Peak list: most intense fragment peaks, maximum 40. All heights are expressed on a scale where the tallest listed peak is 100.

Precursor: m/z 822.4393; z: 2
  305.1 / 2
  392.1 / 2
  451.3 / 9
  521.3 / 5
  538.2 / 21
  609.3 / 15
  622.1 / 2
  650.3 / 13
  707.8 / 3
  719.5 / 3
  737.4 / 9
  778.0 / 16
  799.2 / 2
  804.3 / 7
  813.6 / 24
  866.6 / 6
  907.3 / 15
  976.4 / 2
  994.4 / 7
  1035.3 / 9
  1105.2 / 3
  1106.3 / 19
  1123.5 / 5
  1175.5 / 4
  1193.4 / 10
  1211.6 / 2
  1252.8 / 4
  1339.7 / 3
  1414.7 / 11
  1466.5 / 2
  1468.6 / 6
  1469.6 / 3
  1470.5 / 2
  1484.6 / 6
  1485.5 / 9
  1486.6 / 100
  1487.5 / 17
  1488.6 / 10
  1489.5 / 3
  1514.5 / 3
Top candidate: [+304.2071]-SEEQEQASK[+304.2071] (99%)
Mods: a TMTpro tag on the N-terminus and a TMTpro tag on K9 | Precursor error: -1.1 ppm | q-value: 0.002 | Protein's organism: Homo sapiens | Order taken from the database: none
Peak labels:
451.3: y1
538.2: y2
609.3: y3
737.4: y4
866.6: y5
994.4: y6
1123.5: y7
392.1: b1
650.3: b3
778.0: b4
907.3: b5
1035.3: b6
1106.3: b7
1193.4: b8
719.5: y4-H2O
976.4: y6-H2O
1175.5: b8-H2O
622.1: a3
813.6: prec-H2O^2+

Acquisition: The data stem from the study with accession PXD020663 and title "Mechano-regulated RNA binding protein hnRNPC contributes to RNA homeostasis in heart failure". The sample material stems from Homo sapiens. The study asks how extracellular matrix remodelling in heart failure changes the RNA-binding protein hnRNPC, its localisation to the sarcomeric Z-disk, and alternative splicing. The proteomics part uses hnRNPC immunoprecipitation and TMT-labelled quantitative proteomics. Proteins were proteolysed with trypsin. Which instrument and fragmentation? Orbitrap Fusion Lumos and CID. MS2 resolution: low (0.5 m/z tolerance).